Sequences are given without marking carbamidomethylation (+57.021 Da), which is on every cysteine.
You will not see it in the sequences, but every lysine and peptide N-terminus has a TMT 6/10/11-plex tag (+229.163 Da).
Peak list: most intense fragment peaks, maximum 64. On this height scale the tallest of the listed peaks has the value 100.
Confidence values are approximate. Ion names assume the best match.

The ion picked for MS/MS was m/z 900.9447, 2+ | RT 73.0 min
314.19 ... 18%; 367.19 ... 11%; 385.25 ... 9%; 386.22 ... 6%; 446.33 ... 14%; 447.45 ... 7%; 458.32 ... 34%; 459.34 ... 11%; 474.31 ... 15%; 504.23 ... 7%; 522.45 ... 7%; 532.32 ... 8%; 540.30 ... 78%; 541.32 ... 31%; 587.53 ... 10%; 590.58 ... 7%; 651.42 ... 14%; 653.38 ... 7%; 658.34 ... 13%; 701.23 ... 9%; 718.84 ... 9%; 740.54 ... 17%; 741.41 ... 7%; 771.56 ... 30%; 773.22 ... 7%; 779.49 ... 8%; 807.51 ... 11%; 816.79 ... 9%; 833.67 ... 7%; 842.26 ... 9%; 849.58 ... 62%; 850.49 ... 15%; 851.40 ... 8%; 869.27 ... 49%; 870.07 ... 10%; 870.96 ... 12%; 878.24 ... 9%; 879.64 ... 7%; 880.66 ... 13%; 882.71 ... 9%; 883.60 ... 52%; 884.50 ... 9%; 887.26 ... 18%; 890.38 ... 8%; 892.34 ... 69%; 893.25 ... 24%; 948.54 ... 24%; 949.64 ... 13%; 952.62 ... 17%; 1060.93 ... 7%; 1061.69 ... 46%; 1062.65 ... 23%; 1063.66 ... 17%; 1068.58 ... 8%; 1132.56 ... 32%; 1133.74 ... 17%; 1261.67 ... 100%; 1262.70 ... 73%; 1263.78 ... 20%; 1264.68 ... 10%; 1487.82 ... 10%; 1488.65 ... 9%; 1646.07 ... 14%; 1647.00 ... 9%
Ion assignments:
y3: 314.19
y5: 540.30
y7: 740.54
y9: 952.62
b2: 458.32
b5: 849.58
b6: 948.54
b7: 1061.69
b8: 1132.56
b9: 1261.67
b11: 1487.82
b13: 1646.07
y5-H2O: 522.45
y6-H2O: 651.42
b3-H2O: 587.53
precursor-H2O^2: 892.34
b2 isotope: 459.34
y5 isotope: 541.32
y7 isotope: 741.41
b5 isotope: 850.49
b6 isotope: 949.64
b7 isotope: 1062.65
b8 isotope: 1133.74
b9 isotope: 1262.70
b11 isotope: 1488.65
b13 isotope: 1647.00
Putative peptide: IDFEDVIAEPEGTH [high]
PTMs: only the fixed ones | Precursor neutral mass: 1799.875 Da

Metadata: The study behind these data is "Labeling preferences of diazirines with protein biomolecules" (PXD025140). Derived from Homo sapiens. enzyme=trypsin. Measured on Orbitrap Fusion (CID). Expect fragment mass errors of up to 0.5 m/z.